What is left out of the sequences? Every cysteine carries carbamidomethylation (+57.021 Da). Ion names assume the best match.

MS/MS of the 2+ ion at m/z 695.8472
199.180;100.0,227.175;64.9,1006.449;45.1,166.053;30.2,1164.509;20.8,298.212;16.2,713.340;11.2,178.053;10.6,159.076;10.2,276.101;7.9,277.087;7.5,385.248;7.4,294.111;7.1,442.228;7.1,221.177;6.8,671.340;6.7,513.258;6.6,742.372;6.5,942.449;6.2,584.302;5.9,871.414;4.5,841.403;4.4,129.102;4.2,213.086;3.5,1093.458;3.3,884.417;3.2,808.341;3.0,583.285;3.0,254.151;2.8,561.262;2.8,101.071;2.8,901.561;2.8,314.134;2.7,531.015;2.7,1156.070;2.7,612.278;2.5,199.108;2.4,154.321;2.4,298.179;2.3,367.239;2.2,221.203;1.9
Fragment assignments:
ion	m/z
y_1	166.053
y_2	294.111
y_7	808.341
y_9	1006.449
y_11	1164.509
b_2	227.175
b_3	298.212
b_4	385.248
y_2-H2O	276.101
y_2-NH3	277.087
y_9-CH4SO	942.449
b_4-H2O	367.239
a_2	199.180
int. AS	159.076
int. PT	199.108
int. PTD	314.134
int. PTDK	442.228
int. PTDKAA	584.302
Imm-Q	101.071
First choice: LIASPTDKAAEQM[Oxidation] [secure, 99%]
Chemical formula: C58H99N15O22S | Share of listed intensity explained: 78% | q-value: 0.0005 | Neutral mass: 1389.680 Da | Residues the ladder does not order: P5-T6, D7-E11

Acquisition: Digested with trypsin. Mass spectrometer: Orbitrap Fusion. The software merged each recognised isotope cluster into one peak at charge 1.